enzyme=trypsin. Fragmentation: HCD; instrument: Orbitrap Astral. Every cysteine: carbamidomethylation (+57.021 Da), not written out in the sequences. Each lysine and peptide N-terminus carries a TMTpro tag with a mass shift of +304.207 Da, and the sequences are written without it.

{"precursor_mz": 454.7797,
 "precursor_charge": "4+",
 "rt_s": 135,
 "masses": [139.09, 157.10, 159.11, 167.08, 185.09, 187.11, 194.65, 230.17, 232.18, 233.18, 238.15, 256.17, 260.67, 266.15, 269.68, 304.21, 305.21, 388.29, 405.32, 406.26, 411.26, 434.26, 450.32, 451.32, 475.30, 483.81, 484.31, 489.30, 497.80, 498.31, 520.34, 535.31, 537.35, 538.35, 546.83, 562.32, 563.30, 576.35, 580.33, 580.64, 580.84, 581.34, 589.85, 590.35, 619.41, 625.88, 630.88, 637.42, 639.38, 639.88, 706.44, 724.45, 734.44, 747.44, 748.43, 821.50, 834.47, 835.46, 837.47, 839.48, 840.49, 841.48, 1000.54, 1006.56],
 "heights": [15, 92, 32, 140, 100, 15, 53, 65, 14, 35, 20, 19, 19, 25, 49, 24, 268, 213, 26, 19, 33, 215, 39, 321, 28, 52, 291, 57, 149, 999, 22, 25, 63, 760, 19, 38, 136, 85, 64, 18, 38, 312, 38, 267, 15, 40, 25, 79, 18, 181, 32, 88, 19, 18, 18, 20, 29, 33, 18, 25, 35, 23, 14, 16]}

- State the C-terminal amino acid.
  It is lysine (K).

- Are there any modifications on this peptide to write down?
  None to report.

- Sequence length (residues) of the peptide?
  It has 8 residues.

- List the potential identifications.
  EEKPSVSK (confidence 99%)

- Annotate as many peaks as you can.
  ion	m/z
b3(2+)	498.31
y2	538.35
y1	451.32
b5-18(2+)	581.34
whole tag	305.21
b5(2+)	590.35
b1	434.26
b6(2+)	639.88
int. PS-18	167.08
b2	563.30
int. PS	185.09
int. PS-28	157.10
y4	724.45
y3	637.42
b3-18(2+)	489.30
y2(2+)	269.68
y5(2+)	411.26
int. SV-28	159.11
y4-18	706.44
b6-18(2+)	630.88
a2	535.31
y2-18	520.34
y5	821.50
a1	406.26
y2-18(2+)	260.67
b4(2+)	546.83
int. SV	187.11
y3-18	619.41

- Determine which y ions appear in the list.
  y1, y2, y3, y4 and y5.

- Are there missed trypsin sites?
  Missed sites: 0.

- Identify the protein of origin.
  Band 4.1-like protein 2 (EPB41L2, O43491), residues 145 to 152.